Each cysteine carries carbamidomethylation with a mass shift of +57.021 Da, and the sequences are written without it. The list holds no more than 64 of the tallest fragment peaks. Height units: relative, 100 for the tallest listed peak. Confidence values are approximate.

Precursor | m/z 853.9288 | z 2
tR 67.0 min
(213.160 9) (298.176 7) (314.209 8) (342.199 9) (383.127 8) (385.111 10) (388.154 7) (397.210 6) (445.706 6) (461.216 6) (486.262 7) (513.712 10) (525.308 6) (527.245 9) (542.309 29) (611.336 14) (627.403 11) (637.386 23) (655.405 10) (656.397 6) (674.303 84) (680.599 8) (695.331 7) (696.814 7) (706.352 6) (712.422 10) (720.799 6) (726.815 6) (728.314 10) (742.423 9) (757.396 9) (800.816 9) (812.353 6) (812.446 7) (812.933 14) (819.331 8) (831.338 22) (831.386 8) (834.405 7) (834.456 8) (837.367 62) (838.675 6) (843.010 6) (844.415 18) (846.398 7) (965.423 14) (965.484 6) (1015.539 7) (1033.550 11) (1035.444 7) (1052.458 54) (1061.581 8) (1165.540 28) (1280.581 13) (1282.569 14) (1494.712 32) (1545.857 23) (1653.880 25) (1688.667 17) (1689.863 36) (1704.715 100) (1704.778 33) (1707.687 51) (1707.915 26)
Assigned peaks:
674.303 → y6
837.367 → y7
965.423 → y8
1052.458 → y9
1165.540 → y10
1280.581 → y11
1494.712 → y13
213.160 → b2
314.209 → b3
542.309 → b5
655.405 → b6
742.423 → b7
1033.550 → b9
1035.444 → y9-17
637.386 → b6-18
1015.539 → b9-18
627.403 → a6
342.199 → internal LDL
Peptide: VLTLDLSQYPDTEGR (prob. 0.99)
Modified residues: none; Chemical formula: C74H119N19O27; Calculated mass: 1705.8523 Da; Cleavages seen: 8 of 14; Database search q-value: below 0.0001; Protein: Structural maintenance of chromosomes protein (SMC1B, A0AAA9U157); Position in protein: 1211-1225; Taxon: Bos taurus; Measured neutral mass: 1705.843 Da; Order not shown by the fragments: V1-L2, P10-R15

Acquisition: The sample was obtained from Bos taurus. Experimental condition: material: pool of 4 embryos; time: 4-6 cell stage. Peptides were generated by digestion with trypsin. Run on timsTOF.